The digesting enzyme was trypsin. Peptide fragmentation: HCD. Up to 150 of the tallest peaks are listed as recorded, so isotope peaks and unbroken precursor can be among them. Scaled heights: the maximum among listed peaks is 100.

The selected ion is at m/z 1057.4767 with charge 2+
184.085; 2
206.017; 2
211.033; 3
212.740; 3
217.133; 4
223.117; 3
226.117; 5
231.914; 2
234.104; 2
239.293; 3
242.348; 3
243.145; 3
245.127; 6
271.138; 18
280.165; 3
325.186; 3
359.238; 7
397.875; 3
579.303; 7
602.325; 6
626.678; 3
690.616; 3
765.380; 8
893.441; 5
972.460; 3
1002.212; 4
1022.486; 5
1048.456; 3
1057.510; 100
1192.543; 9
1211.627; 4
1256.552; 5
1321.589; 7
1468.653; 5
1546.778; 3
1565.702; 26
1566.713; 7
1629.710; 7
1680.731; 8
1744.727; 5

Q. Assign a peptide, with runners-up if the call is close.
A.
#1 GNVVDPFESM(ox)EQYGADAIR	99%

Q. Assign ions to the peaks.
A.
359.238 y(3) +AIR
602.325 y(6) +GAD
765.380 y(7) +Y
893.441 y(8) +Q
1022.486 y(9) +E
1256.552 y(11) +SM(ox)
1629.710 y(14) +PFE
1744.727 y(15) +D
271.138 b(3) +GNV
1192.543 y(11)-CH4SO
1321.589 y(12)-CH4SO
1468.653 y(13)-CH4SO
1680.731 y(15)-CH4SO
243.145 a(3)
1048.456 p-H2O++

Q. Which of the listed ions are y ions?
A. y3, y6, y7, y8, y9, y11, y14 and y15.

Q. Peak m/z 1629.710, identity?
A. The peak at m/z 1629.710 is y(14): the last 14 residues (PFESMEQYGADAIR), charge 1+.

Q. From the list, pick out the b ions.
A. b3.

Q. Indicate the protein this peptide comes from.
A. Isoleucine--tRNA ligase (ileS, Q8KFL5), residues 630 to 648.